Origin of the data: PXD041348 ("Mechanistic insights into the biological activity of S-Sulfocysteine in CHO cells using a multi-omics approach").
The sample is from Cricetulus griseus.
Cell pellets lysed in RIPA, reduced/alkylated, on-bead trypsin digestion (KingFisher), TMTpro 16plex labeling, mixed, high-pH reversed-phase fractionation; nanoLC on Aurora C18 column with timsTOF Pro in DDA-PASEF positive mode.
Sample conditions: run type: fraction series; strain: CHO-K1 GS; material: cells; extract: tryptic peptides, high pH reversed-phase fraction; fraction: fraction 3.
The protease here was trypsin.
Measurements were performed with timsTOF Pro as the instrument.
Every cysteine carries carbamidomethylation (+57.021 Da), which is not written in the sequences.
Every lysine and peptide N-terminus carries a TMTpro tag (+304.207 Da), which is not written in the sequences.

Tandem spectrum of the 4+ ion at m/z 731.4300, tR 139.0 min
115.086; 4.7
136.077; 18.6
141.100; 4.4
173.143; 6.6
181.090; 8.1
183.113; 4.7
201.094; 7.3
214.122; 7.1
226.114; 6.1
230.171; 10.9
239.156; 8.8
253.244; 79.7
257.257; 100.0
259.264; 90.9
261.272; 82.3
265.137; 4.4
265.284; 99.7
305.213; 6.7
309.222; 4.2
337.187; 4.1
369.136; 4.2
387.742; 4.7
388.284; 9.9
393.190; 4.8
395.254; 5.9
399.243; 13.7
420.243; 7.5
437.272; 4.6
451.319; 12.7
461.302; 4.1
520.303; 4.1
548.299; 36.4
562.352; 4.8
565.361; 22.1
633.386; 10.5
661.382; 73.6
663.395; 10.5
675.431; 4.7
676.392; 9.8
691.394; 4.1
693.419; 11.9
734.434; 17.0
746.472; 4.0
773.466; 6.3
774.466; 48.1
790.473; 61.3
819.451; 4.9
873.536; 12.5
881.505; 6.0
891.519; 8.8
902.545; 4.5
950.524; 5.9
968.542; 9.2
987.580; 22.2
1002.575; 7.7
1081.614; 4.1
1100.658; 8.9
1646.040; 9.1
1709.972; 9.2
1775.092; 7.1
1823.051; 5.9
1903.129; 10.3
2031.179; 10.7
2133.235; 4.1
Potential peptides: {"DQLIVNLLKEEQTPQNK": "near certain, 99%"}
PTMs: only the fixed ones
Formula: C111[13C]21H223N27[15N]6O39
Calculated mass: 2921.7008 Da
Matched intensity: 37%
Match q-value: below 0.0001
Precursor neutral mass: 2921.691 Da
Marked peaks:
305.213: intact tag
420.243: b1
451.319: y1
520.303: a2
548.299: b2
565.361: y2
633.386: a3
661.382: b3
675.431: int. LKE
676.392: y3-NH3
691.394: int. KEE
693.419: y3
746.472: a4
774.466: b4
790.473: y4
819.451: int. KEEQ
873.536: b5
891.519: y5
987.580: b6
1100.658: b7
1646.040: b9
1709.972: y9
1775.092: b10
1823.051: y10
2133.235: b13